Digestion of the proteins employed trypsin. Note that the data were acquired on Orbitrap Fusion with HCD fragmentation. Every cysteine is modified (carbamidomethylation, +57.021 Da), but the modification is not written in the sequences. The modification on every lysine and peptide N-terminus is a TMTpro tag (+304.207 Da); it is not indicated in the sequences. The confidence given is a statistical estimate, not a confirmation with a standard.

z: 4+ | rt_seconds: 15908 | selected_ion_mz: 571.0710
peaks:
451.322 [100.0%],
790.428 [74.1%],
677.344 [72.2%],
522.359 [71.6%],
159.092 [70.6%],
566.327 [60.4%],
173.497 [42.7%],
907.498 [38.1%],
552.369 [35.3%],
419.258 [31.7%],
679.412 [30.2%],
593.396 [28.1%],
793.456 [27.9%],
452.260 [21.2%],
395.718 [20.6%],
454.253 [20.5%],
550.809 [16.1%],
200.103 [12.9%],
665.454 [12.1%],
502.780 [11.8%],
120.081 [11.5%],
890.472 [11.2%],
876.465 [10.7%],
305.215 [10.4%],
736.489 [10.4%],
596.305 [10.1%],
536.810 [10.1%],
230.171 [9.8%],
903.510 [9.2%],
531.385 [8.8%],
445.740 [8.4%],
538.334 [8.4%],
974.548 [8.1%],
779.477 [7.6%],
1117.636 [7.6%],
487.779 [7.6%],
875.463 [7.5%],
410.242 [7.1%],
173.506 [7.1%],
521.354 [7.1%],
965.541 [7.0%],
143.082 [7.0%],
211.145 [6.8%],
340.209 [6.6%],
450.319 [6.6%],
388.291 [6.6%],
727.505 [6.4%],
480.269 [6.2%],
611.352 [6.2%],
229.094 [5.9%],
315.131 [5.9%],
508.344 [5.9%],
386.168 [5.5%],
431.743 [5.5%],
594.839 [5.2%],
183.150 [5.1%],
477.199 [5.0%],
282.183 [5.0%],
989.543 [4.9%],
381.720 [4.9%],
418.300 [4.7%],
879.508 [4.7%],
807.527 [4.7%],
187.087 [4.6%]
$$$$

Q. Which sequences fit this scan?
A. NFINNPLAQADWAAK [99%]

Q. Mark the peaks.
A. 120.08 imm F, 143.08 int AA, 159.09 imm W, 183.15 int PL-28, 200.10 int AQ, 211.15 int PL, 229.09 int NN, 282.18 int PLA, 305.22 cleaved tag, 315.13 int QAD, 386.17 int AQAD, 410.24 int PLAQ, 419.26 b1, 451.32 y1, 522.36 y2, 538.33 a2, 566.33 b2, 593.40 y3, 596.31 int PLAQAD, 679.41 b3, 779.48 y4, 793.46 b4, 879.51 a5, 890.47 b5-17, 907.50 b5, 965.54 y6, 1117.64 b7

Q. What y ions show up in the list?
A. y1, y2, y3, y4 and y6.